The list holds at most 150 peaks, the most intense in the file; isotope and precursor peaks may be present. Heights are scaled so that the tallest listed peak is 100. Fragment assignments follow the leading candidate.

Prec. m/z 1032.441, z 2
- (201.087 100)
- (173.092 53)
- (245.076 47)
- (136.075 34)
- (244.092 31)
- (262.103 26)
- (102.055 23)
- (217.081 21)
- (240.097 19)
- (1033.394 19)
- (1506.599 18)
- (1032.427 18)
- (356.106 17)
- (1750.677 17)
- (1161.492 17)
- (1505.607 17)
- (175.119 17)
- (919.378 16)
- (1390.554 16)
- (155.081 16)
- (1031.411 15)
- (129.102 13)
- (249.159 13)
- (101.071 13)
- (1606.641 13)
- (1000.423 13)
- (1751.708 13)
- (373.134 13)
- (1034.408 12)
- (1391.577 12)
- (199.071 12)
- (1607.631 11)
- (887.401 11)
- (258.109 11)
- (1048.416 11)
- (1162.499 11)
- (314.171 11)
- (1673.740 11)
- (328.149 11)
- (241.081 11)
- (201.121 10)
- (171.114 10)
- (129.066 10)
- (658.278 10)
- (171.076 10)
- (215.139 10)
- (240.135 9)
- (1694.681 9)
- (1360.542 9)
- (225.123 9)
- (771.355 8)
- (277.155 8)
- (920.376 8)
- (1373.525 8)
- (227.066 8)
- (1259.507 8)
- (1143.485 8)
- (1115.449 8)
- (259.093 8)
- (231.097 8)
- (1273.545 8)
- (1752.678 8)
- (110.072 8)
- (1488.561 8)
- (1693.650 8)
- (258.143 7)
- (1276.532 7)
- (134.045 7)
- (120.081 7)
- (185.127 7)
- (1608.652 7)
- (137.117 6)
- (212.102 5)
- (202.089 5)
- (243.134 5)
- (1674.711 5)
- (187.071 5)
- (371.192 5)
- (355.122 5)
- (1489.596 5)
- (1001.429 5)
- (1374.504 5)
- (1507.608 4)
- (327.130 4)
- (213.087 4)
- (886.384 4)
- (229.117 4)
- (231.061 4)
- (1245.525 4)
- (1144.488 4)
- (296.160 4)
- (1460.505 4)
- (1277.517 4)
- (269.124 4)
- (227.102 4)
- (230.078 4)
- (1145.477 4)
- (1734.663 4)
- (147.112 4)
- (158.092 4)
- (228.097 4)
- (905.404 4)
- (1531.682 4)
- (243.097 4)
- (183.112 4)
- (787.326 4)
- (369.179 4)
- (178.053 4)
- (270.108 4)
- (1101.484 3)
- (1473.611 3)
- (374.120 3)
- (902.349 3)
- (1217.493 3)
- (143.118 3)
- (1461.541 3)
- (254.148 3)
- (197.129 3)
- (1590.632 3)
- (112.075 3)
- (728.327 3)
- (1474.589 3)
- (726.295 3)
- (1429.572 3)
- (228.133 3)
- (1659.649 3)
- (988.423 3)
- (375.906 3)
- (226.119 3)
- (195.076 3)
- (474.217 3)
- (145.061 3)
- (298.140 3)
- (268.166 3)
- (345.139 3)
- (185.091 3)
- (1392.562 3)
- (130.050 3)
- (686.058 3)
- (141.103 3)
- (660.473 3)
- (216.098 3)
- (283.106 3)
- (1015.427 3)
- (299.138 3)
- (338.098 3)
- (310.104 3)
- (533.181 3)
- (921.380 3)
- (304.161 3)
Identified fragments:
ion	m/z
imm. Q	101.071
imm. E	102.055
y(1)	134.045
internal LG-CO	143.118
internal GS	145.061
internal LG	171.114
a(2)	173.092
internal TD-H2O	199.071
b(2)	201.087
internal DL-CO	201.121
b(2) M+1	202.089
internal EL-CO	215.139
internal TD	217.081
internal EL-H2O	225.123
internal DL	229.117
internal DN	230.078
internal QE-H2O	240.097
internal LGS-H2O	240.135
internal EL	243.134
y(2)-H2O	244.092
y(2)-NH3	245.076
internal QE	258.109
internal LGS	258.143
y(2)	262.103
b(3)-H2O	296.160
b(3)	314.171
b(4)	371.192
y(3)-H2O	373.134
y(3)-NH3	374.120
y(7)-NH3	902.349
y(7)	919.378
y(7) M+1	920.376
y(7) M+2	921.380
parent++	1032.427
y(8)	1048.416
y(9)-H2O	1143.485
y(9)-H2O M+1	1144.488
b(11)	1145.477
y(9)	1161.492
y(9) M+1	1162.499
y(10)-NH3	1259.507
y(10)	1276.532
y(11)-NH3	1373.525
y(11)	1390.554
y(12)-NH3	1488.561
y(12)	1505.607
y(12) M+1	1506.599
y(12) M+2	1507.608
y(13)	1606.641
y(13) M+1	1607.631
b(15)	1673.740
y(14)	1693.650
y(15)	1750.677
Peptide call: AELGSTDNDLERQEDEQD (almost certain, 99%)
Elemental formula: C80H126N24O40
Theoretical neutral mass: 2062.8563 Da
Protein: Protein tyrosine phosphatase receptor type C-associated protein (PTPRCAP, Q14761)
Protein's organism: Homo sapiens
Precursor neutral mass: 2062.867 Da

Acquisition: The sample was taken from Homo sapiens. Experimental condition: material: breast tumour tissue (FFPE) spiked with super-SILAC mix. Fragmentation technique: HCD.